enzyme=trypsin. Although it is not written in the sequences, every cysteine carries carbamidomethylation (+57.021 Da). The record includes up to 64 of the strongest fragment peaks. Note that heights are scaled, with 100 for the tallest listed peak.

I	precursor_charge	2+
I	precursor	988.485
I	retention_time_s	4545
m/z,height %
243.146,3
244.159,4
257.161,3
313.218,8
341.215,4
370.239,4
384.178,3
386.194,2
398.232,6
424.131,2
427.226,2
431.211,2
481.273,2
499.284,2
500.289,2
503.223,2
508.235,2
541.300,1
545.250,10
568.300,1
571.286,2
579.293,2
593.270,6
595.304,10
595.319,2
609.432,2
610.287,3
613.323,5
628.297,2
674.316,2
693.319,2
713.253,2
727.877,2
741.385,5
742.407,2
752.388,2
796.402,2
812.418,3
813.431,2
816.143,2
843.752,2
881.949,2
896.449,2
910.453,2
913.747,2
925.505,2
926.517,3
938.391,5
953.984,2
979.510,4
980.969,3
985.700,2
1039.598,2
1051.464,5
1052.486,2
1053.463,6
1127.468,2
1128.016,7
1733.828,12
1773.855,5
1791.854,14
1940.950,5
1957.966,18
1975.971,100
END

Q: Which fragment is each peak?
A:
y(2)	244.159
y(5)	545.250
y(8)	938.391
y(9)	1051.464
y(17)	1791.854
b(4)	341.215
b(5)	398.232
b(6)	499.284
b(7)	613.323
b(8)	741.385
b(9)	812.418
b(10)	925.505
y(6)-H2O	674.316
y(17)-H2O	1773.855
b(6)-H2O	481.273
b(7)-H2O	595.319
a(4)	313.218
a(5)	370.239
precursor	1975.971
int. NQAI	427.226

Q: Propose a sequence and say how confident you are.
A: ALGVGTNQAILDMFGDEPK
Match confidence: 0.99

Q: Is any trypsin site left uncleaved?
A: None were missed.

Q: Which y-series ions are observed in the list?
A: y2, y5, y8, y9 and y17.

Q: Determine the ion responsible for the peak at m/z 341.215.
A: The m/z 341.215 peak is b(4), meaning the first 4 residues (ALGV), charge 1+.